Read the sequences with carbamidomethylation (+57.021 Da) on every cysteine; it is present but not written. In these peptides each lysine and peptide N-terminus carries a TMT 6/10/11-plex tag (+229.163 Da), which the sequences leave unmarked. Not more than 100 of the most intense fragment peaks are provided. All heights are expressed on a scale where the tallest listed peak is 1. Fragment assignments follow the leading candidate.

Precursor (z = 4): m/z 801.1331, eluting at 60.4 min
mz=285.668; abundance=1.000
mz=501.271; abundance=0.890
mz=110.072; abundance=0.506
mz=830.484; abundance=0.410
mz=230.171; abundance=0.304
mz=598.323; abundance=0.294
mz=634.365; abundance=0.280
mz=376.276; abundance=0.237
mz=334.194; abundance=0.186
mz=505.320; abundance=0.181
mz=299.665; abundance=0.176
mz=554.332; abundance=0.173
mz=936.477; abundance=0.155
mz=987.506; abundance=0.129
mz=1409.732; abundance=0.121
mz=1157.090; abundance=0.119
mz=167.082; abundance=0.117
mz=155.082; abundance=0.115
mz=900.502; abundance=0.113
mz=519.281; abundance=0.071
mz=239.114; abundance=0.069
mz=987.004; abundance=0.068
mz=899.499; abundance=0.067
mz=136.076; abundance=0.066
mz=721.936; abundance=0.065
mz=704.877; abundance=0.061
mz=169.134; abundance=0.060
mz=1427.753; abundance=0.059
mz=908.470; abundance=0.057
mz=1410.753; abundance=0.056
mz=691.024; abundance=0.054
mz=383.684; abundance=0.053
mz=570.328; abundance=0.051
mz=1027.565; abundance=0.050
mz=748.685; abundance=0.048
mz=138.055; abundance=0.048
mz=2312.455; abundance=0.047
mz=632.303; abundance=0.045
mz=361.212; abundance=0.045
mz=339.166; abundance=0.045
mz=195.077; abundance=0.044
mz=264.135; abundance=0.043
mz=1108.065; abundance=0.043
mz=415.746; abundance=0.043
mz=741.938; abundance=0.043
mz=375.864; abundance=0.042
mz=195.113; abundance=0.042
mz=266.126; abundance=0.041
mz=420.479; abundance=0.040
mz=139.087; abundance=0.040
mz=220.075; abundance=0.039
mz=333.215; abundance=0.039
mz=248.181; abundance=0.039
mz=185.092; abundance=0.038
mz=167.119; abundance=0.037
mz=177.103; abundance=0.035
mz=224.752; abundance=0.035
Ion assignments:
376.276  y1 +K
505.320  y2 +E
634.365  y3 +E
830.484  y5 +PV
415.746  y5++
361.212  b1 +M
899.499  y6-H3PO4
1027.565  y7-H3PO4
704.877  y10-H3PO4++
987.004  y16-H3PO4++
501.271  b3-H3PO4
598.323  b4-H3PO4
936.477  b8-H3PO4
333.215  a1
155.082  GP internal
167.082  PS-H2O internal
167.119  PP-CO internal
185.092  PS internal
195.113  PP internal
239.114  HT internal
266.126  HQ internal
339.166  PPSG internal
110.072  Imm-H
230.171  whole tag
987.506  y16-H3PO4++ M+1
Putative IDs:
1. MAS[Phospho]PPPSGPPSAAHTPFHQS[Phospho]PVEEK (0.85)
2. MASPPPS[Phospho]GPPSAAHTPFHQS[Phospho]PVEEK (0.10)
PTMs: phosphorylation on S3 and phosphorylation on S20
Chemical formula: C130[13C]8H213N33[15N]2O46P2S
Mass error: +7.0 ppm
Explained intensity: 58%
Observed mass: 3200.503 Da

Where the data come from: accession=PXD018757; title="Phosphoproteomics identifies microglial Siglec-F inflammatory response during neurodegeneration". Species sampled: Mus musculus. Recorded for this sample: method: TMT labelled, phosphopeptide enrichment, LC-MS/MS. Enzyme: trypsin. Spectra were acquired by HCD fragmentation.